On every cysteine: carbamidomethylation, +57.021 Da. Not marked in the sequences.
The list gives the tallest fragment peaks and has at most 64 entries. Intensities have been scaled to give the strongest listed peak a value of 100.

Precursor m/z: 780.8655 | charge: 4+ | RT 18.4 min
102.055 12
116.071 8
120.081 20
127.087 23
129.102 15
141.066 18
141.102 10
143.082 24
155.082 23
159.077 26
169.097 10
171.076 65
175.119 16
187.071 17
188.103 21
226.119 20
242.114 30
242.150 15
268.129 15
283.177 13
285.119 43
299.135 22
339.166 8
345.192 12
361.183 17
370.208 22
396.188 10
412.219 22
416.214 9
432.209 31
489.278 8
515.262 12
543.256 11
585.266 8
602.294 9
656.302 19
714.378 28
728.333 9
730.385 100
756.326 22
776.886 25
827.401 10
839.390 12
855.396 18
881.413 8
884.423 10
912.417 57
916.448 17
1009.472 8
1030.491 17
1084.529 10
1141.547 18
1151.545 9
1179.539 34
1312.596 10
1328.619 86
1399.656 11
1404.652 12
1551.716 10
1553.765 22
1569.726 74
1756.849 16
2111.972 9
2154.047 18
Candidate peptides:
1. GGP(ox)GERGEVGPP(ox)GPAGFP(ox)GAP(ox)GQNGEP(ox)GAKGER (confidence 65%)
Observed mass: 3119.433 Da
Fragment matches:
102.055 immonium E
120.081 immonium F
127.087 internal GP-CO
141.102 internal PA-CO
143.082 internal GP(ox)-CO
155.082 internal GP
159.077 internal GE-CO
169.097 internal PA
171.076 internal GP(ox)
175.119 y1
187.071 internal GE
226.119 internal GPA
242.114 internal P(ox)GA
268.129 internal GPP(ox)
285.119 b4
299.135 internal P(ox)GQ
339.166 internal P(ox)GPA
361.183 y3
370.208 internal P(ox)GAK
396.188 internal P(ox)GPAG
489.278 y4
543.256 internal P(ox)GPAGF
656.302 y13-NH3++
728.333 a8
730.385 y7
756.326 b8
827.401 a9
855.396 b9
884.423 a10
912.417 b10
916.448 y9
1009.472 b11
1030.491 y10
1151.545 a13
1179.539 b13
1328.619 y13
1399.656 y14
1404.652 b16
1551.716 b17
1569.726 y16
2111.972 y22

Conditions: This one is from Equus caballus. Sample conditions: material: superficial digital flexor tendon fascicles; time: 1-2 years. The protease here was trypsin. Which instrument? Q Exactive.